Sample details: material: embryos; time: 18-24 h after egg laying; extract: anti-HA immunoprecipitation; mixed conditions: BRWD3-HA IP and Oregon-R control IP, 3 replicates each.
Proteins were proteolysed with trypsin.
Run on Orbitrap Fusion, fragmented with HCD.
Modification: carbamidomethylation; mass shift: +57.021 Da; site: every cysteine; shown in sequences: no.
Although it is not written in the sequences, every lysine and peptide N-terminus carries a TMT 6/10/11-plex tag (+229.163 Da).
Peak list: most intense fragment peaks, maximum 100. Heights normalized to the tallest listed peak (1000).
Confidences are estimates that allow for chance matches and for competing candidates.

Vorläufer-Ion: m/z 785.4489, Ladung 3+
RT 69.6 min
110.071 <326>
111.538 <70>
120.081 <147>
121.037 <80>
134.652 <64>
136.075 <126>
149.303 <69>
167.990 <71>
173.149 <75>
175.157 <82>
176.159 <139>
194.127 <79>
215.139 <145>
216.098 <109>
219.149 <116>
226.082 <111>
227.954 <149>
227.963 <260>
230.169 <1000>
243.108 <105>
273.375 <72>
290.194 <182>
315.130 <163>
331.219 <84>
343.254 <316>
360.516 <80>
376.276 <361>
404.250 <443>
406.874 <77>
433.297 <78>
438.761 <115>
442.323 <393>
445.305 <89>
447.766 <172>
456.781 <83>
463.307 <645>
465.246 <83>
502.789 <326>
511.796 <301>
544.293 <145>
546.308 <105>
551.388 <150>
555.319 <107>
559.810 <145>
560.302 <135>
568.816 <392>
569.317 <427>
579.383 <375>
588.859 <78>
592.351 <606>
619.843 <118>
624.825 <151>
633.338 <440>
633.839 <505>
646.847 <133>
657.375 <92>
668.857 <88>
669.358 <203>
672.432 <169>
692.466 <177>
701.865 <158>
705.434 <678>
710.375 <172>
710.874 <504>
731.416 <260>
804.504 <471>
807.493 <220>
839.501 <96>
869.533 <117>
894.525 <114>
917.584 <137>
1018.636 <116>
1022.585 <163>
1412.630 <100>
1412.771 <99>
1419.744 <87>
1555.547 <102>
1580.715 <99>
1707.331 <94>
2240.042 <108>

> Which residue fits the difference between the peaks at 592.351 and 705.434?
The match is leucine or isoleucine (L/I): gap 113.083, residue mass 113.084.

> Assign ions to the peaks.
376.276	y1 +K
463.307	y2 +S
592.351	y3 +E
705.434	y4 +I
804.504	y5 +V
917.584	y6 +I
1018.636	y7 +T
343.254	b1 +L
442.323	b2 +V
579.383	b3 +H
290.194	b3(2+)
692.466	b4 +L
807.493	b5 +D
404.250	b5(2+)
894.525	b6 +S
447.766	b6(2+)
1022.585	b7 +Q
511.796	b7(2+)
568.816	b8(2+) +N
633.338	b9(2+) +E
668.857	b10(2+) +A
438.761	b6-H2O(2+)
502.789	b7-H2O(2+)
559.810	b8-H2O(2+)
560.302	b8-NH3(2+)
624.825	b9-NH3(2+)
1419.744	b11-H2O
710.375	b11-H2O(2+)
710.874	b11-NH3(2+)
551.388	a3
215.139	internal TI
216.098	internal SQ
243.108	internal QN
315.130	internal NEA
465.246	internal VHLD
110.071	imm H
230.169	whole tag
569.317	b8(2+) isotope
633.839	b9(2+) isotope

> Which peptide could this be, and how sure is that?
1) LVHLDSQNEATIVIESK (99%)

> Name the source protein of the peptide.
Laminin subunit alpha (LanA, Q00174), residues 1212 to 1228 (not unique: other genes encoding it, 1).

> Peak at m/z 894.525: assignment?
For m/z 894.525, the assignment is b6: the first 6 residues (LVHLDS), charge 1+.